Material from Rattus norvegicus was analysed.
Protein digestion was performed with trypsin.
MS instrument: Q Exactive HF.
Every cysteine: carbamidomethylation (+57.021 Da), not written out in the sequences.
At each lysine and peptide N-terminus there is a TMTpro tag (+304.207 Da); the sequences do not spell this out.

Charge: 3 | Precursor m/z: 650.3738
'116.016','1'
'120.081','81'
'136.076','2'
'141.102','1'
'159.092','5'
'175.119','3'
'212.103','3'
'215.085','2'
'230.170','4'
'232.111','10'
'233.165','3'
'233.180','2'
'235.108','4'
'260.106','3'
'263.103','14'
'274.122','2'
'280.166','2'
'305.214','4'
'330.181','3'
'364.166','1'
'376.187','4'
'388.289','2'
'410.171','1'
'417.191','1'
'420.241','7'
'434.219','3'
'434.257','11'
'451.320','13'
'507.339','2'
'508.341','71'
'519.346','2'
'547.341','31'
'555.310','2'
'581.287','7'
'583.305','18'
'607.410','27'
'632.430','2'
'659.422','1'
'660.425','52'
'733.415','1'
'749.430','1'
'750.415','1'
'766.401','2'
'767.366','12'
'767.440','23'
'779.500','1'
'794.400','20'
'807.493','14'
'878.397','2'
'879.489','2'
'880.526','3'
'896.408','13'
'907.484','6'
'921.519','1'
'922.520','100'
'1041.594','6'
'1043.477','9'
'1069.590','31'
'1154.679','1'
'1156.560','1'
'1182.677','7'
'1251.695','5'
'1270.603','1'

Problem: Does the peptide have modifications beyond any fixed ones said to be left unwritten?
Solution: No modifications to list.

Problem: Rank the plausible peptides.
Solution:
#1 EIIFDFLCVGK | near certain, 99%

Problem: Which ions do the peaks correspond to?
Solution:
- y1, 451.320
- y2, 508.341
- y3, 607.410
- y4, 767.440
- y5, 880.526
- b1, 434.257
- b2, 547.341
- b3, 660.425
- b4, 807.493
- b5, 922.520
- b6, 1069.590
- b7, 1182.677
- y4-NH3, 750.415
- y10-H2O++, 749.430
- a2, 519.346
- a3, 632.430
- a4, 779.500
- a6, 1041.594
- a7, 1154.679
- CV-CO internal, 232.111
- FD-CO internal, 235.108
- CV internal, 260.106
- FD internal, 263.103
- LC internal, 274.122
- IFD internal, 376.187
- FDF internal, 410.171
- imm F, 120.081
- tag ion, 305.214

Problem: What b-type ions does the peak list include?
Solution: b1, b2, b3, b4, b5, b6 and b7.